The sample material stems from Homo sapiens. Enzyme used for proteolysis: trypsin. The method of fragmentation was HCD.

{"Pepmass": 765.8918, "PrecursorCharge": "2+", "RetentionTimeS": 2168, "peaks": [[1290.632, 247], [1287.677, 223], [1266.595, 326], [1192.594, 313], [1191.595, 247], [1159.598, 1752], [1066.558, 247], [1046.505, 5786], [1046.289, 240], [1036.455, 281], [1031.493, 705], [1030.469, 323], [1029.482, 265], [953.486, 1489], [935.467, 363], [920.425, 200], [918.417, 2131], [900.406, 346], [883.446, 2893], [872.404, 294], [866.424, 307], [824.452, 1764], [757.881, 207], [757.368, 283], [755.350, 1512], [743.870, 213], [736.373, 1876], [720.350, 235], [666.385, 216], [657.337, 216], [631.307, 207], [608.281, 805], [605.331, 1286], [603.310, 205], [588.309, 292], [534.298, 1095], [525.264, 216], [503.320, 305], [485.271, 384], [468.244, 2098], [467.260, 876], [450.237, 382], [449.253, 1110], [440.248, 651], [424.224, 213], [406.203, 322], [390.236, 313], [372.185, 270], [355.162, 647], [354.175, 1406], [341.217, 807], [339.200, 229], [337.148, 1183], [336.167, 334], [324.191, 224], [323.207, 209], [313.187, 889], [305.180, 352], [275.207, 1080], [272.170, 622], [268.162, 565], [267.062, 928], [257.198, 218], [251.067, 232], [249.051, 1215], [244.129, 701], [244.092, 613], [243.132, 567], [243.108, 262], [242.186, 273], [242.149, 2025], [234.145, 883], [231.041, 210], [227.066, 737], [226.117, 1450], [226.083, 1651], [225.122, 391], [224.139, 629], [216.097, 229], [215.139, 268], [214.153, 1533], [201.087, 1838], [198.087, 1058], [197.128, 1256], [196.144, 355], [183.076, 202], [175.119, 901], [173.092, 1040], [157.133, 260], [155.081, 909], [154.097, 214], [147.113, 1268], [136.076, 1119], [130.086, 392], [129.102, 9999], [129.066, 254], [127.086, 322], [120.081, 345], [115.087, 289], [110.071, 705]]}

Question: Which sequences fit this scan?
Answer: QDKIYFMAGSSRK (99%)

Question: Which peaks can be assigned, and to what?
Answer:
mz,ion
147.113,y1
534.298,y5
605.331,y6
736.373,y7
883.446,y8
1046.505,y9
1159.598,y10
1287.677,y11
244.092,b2
372.185,b3
485.271,b4
129.102,y1-18
130.086,y1-17
588.309,y6-17
866.424,y8-17
1029.482,y9-17
226.083,b2-18
227.066,b2-17
354.175,b3-18
355.162,b3-17
467.260,b4-18
468.244,b4-17
631.307,b5-17
216.097,a2
757.368,p-17^2
424.224,IYF internal
120.081,imm(F)
136.076,imm(Y)

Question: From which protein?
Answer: Endoplasmin (HSP90B1, P14625), residues 535 to 547.